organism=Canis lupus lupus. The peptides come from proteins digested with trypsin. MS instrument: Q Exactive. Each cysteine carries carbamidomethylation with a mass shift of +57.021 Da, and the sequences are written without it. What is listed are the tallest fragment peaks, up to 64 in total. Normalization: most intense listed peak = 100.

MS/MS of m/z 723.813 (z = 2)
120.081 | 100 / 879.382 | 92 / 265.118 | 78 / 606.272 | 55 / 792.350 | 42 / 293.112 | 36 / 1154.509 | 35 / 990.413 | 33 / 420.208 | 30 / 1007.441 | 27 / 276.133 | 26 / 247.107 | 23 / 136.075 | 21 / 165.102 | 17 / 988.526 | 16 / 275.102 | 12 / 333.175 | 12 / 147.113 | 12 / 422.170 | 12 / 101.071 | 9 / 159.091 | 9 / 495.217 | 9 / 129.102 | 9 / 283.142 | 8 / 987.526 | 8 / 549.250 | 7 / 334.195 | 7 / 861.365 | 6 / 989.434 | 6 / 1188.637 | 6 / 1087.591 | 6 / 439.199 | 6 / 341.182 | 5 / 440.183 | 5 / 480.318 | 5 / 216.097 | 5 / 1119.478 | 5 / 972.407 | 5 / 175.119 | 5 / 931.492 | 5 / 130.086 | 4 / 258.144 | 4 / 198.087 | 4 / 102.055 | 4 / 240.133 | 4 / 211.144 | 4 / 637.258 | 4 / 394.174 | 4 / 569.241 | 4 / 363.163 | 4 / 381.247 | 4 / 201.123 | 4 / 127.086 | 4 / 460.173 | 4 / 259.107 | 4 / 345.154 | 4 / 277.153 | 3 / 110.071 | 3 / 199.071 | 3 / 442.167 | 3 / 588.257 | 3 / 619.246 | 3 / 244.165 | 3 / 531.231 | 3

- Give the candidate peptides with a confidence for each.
  EYFQSWGESGEK
ID confidence: confident

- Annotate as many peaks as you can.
  y1 147.113, y3 333.175, y4 420.208, y5 549.250, y6 606.272, y7 792.350, y8 879.382, y9 1007.441, y10 1154.509, b2 293.112, b3 440.183, y1-H2O 129.102, y1-NH3 130.086, y2-H2O 258.144, y6-H2O 588.257, y8-H2O 861.365, y9-H2O 989.434, y9-NH3 990.413, y9-H2O++ 495.217, y10-NH3++ 569.241, b2-H2O 275.102, b3-H2O 422.170, b5-H2O 637.258, a1 102.055, a2 265.118, internal QS-H2O 198.087, internal QS 216.097, internal FQ 276.133, internal FQS-H2O 345.154, internal FQS 363.163, internal YFQ 439.199, Imm-Q 101.071, Imm-F 120.081, Imm-Y 136.075, Imm-W 159.091

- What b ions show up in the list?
  b2 and b3.

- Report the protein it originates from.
  Lanosterol 14-alpha demethylase (A0A8C0Z2B7), residues 188 to 199 (other genes whose proteins hold it: 1).

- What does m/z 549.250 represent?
  m/z 549.250 is due to y5, that is, the last 5 residues (ESGEK), charge 1+.

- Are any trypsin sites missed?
  Zero.